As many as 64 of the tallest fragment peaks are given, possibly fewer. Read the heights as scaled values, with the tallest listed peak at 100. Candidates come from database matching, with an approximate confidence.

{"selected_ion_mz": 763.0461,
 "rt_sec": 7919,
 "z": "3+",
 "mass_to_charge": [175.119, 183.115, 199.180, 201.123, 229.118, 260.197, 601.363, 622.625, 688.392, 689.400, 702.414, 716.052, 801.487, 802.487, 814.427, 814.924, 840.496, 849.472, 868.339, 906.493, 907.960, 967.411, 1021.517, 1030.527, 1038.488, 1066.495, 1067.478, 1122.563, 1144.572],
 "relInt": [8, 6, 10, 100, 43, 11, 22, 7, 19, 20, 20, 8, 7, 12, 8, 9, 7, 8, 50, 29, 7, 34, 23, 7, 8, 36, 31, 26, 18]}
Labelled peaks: 260.197 y2 | 601.363 y6 | 702.414 y7 | 849.472 y8 | 906.493 y9 | 1021.517 y10 | 1122.563 y11 | 814.427 y16 2+ | 229.118 b2 | 868.339 b8 | 967.411 b9 | 1066.495 b10 | 201.123 a2 | 1038.488 a10 | 814.924 y16 2+ iso1
First choice: DLMNSVADVVVTDGFTGNAVLK with a sodium ion in place of a proton (+21.982 Da) (unlocalised), high, 90%
Organism: Streptococcus mutans
Observed mass: 2286.116 Da

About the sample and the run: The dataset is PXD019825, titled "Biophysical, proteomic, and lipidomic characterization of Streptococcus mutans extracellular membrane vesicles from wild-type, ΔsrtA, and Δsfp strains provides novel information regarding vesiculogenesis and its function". Organism of origin: Streptococcus mutans serotype C. Experimental condition: material: cytoplasmic membrane; medium: Terleckyj defined medium; genotype: sfp deletion. Digestion enzyme: trypsin. The mass spectrometer was Q Exactive HF.